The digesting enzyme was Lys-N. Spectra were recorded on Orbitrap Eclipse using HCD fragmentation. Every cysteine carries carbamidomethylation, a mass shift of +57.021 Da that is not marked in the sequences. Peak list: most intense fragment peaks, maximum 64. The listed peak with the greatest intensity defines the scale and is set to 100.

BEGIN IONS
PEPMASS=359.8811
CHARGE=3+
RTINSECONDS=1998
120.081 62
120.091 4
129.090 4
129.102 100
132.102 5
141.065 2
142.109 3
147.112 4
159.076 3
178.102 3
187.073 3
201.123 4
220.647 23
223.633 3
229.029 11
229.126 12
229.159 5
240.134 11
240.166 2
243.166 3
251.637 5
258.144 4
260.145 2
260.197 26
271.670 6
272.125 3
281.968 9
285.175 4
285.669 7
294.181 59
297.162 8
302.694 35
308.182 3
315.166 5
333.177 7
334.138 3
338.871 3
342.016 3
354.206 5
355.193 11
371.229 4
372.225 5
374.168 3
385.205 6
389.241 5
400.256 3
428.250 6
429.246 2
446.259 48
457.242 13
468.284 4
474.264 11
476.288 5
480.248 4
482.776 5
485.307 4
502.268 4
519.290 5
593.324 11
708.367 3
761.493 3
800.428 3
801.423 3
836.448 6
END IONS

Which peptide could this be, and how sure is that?
KKDLFGEKI (99%)

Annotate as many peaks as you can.
| m/z | ion |
|---|---|
| 120.081 | Imm-F |
| 129.102 | b2++ |
| 132.102 | y1 |
| 159.076 | int(GE-CO) |
| 178.102 | b3-NH3++ |
| 187.073 | int(GE) |
| 223.633 | y4++ |
| 240.134 | int(EK-H2O) |
| 240.166 | b2-NH3 |
| 243.166 | y2-NH3 |
| 258.144 | int(EK) |
| 260.197 | y2 |
| 308.182 | b5-NH3++ |
| 315.166 | int(GEK) |
| 334.138 | int(FGE) |
| 354.206 | precursor-NH3+++ |
| 355.193 | b3-NH3 |
| 371.229 | y3-H2O |
| 372.225 | b3 |
| 389.241 | y3 |
| 428.250 | y4-H2O |
| 446.259 | y4 |
| 468.284 | b4-NH3 |
| 485.307 | b4 |
| 593.324 | y5 |
| 800.428 | b7-H2O |
| 801.423 | b7-NH3 |

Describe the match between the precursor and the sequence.
Against the calculated m/z of 359.8816, the error is -1.4 ppm.

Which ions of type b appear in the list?
b2, b3 and b4.

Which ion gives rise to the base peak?
m/z 129.102, ion b2++, the first 2 residues (KK), charge 2+.

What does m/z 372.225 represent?
Identity of m/z 372.225: b3 - the first 3 residues (KKD), charge 1+.